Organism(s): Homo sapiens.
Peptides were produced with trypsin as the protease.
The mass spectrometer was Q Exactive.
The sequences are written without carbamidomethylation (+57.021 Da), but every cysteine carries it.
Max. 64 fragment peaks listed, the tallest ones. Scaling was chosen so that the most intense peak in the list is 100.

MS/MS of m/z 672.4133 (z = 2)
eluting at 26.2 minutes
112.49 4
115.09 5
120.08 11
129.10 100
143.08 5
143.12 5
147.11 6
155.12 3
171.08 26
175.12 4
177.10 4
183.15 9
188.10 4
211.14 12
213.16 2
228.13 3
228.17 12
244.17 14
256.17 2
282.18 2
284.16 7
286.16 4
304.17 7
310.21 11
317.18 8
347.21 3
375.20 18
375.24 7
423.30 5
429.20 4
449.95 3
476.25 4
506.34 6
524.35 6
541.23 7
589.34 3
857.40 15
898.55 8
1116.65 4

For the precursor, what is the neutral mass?
(m/z − 1.00728) × 2 = 1342.812 Da.

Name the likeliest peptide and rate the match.
VKFAPIVLTMPK
ID confidence: 0.99

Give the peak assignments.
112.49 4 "unassigned"
115.09 5 "unassigned"
120.08 11 "Imm-F"
129.10 100 "y1-18"
143.08 5 "unassigned"
143.12 5 "unassigned"
147.11 6 "y1"
155.12 3 "unassigned"
171.08 26 "unassigned"
175.12 4 "unassigned"
177.10 4 "unassigned"
183.15 9 "unassigned"
188.10 4 "unassigned"
211.14 12 "b2-17"
213.16 2 "unassigned"
228.13 3 "unassigned"
228.17 12 "b2"
244.17 14 "y2"
256.17 2 "unassigned"
282.18 2 "int. API"
284.16 7 "unassigned"
286.16 4 "unassigned"
304.17 7 "unassigned"
310.21 11 "int. PIV"
317.18 8 "unassigned"
347.21 3 "int. KFA"
375.20 18 "y3"
375.24 7 "b3"
423.30 5 "int. PIVL"
429.20 4 "unassigned"
449.95 3 "unassigned"
476.25 4 "y4"
506.34 6 "unassigned"
524.35 6 "int. PIVLT"
541.23 7 "unassigned"
589.34 3 "y5"
857.40 15 "unassigned"
898.55 8 "y8"
1116.65 4 "y10"

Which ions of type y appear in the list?
y1, y2, y3, y4, y5, y8 and y10.